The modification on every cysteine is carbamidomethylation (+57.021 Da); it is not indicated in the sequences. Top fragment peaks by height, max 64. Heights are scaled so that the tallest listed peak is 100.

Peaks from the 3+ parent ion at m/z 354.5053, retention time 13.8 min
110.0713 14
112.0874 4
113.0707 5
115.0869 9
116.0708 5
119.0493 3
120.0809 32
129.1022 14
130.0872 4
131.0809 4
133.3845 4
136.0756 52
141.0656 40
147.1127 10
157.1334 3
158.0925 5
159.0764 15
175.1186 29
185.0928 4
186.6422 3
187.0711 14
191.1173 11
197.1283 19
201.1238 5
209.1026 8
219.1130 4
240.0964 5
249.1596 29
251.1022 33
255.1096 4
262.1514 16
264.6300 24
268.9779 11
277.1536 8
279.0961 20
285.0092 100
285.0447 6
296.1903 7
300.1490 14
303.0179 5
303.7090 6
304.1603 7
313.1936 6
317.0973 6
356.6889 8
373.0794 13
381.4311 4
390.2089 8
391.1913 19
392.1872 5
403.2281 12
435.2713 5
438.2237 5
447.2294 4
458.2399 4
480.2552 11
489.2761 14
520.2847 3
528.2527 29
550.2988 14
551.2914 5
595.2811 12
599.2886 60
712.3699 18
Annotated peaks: {"y5": 599.2886, "imm. Y": 136.0756, "y4": 528.2527, "y1": 175.1186, "y4²⁺": 264.6300, "y3": 391.1913, "y6": 712.3699, "y2": 262.1514, "a2": 159.0764, "y5²⁺": 300.1490, "b2": 187.0711, "imm. H": 110.0713, "y6²⁺": 356.6889, "y1-NH3": 158.0925, "y7²⁺": 438.2237, "imm. R-NH3": 112.0874}
Interpretation: ADYLAHESR
Confidence in the match: almost certain, 99%
Could also be: none close
Mods: none
Formula: C45H68N14O16
Calculated monoisotopic mass: 1060.4938 Da
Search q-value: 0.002
Protein match: Coatomer subunit epsilon (COPE, O14579)
Position in protein: 88-96
Precursor neutral mass: 1060.494 Da

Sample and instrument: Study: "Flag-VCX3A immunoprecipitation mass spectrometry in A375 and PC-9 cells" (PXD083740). The sample analysed here came from Homo sapiens. The sample: material: nuclear extract; genotype: doxycycline-inducible 3xFlag-VCX3A; extract: anti-Flag immunoprecipitate. Protease used: trypsin. The peptide ions were fragmented by HCD; the mass spectrometer was Q Exactive HF.